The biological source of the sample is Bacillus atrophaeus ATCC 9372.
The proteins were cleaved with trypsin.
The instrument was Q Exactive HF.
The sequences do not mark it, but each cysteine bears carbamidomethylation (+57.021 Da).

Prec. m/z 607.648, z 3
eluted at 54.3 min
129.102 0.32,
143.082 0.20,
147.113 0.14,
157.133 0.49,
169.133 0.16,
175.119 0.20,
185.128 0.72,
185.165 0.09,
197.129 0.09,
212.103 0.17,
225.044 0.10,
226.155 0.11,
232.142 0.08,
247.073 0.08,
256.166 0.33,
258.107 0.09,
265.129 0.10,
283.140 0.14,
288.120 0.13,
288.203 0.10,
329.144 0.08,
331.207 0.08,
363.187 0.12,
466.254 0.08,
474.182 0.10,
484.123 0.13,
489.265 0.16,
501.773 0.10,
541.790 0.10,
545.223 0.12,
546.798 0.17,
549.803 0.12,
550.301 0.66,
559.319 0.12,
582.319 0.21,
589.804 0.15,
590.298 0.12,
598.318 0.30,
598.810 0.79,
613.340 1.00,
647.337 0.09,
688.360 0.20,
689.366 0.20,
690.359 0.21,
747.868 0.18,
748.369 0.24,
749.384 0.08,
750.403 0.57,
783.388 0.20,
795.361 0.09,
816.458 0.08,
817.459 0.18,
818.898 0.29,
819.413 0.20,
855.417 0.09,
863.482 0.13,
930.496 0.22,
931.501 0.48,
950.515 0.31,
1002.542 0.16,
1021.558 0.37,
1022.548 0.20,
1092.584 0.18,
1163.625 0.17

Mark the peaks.
613.340  y5+
185.128  b2+
750.403  y6+
157.133  a2+
1021.558  y9+
256.166  b3+
950.515  y8+
818.898  y16++
748.369  y14++ 13C
690.359  y13++
582.319  y11++
175.119  y1+
143.082  internal AA
783.388  y15++
1092.584  y10+
747.868  y14++
212.103  internal PN
546.798  y10++
1163.625  y11+
863.482  y7+
288.120  internal SEA
288.203  y2+
258.107  internal AAD
329.144  internal AAAD

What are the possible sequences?
LAAADSEAAASIHPNNIR (0.99)

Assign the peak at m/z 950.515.
The signal at m/z 950.515 corresponds to y8+, namely the last 8 residues (SIHPNNIR), charge 1+.

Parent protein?
tRNA dimethylallyltransferase (miaA, A0ABN3ZA88), residues 146 to 163.

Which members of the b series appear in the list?
b2 and b3.

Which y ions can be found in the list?
y1, y2, y5, y6, y7, y8, y9, y10, y11, y13, y14, y15 and y16.